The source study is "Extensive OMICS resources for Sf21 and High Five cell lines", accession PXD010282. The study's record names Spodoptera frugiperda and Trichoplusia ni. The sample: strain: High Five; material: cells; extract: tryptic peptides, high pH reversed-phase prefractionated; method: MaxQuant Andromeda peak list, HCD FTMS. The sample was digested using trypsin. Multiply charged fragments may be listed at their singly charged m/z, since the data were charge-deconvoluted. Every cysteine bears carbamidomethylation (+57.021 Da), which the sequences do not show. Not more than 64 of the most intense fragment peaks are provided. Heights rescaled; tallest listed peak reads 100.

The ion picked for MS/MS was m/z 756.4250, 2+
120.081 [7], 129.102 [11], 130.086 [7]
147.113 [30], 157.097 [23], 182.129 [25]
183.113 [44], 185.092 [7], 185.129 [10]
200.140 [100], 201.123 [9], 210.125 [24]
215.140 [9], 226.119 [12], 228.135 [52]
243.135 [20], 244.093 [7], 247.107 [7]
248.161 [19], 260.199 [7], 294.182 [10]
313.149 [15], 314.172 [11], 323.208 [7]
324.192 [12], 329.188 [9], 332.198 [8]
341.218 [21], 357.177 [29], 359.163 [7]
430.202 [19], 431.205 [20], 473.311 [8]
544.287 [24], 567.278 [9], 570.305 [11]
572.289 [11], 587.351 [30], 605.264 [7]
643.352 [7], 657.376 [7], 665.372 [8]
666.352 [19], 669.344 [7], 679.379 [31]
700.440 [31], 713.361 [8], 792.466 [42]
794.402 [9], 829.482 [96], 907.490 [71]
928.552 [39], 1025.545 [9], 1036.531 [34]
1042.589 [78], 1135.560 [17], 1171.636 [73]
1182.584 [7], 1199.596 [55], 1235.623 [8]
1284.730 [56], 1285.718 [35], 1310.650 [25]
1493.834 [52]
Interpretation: QVLENVEINNVIK (confident)
Calculated mass: 1510.8355 Da | Error: -0.0 ppm | Share of listed intensity explained: 58% | Bonds covered: 10 of 12 | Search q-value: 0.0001 | Precursor neutral mass: 1510.835 Da | Residues the ladder does not order: Q1-V2, N10-V11
Marked peaks: 129.102: y1-H2O+; 130.086: y1-NH3+; 147.113: y1+; 200.140: a2+; 210.125: b2-H2O+; 215.140: internal-LE-CO; 228.135: b2+; 243.135: internal-LE; 244.093: internal-EN; 260.199: y2+; 323.208: b3-H2O+; 324.192: b3-NH3+; 341.218: b3+; 357.177: internal-LEN; 473.311: y4+; 567.278: b5-NH3+; 587.351: y5+; 665.372: b6-H2O+; 666.352: b6-NH3+; 700.440: y6+; 794.402: b7-H2O+; 829.482: y7+; 907.490: b8-H2O+; 928.552: y8+; 1042.589: y9+; 1135.560: b10-H2O+; 1171.636: y10+; 1235.623: b11-NH3+; 1284.730: y11+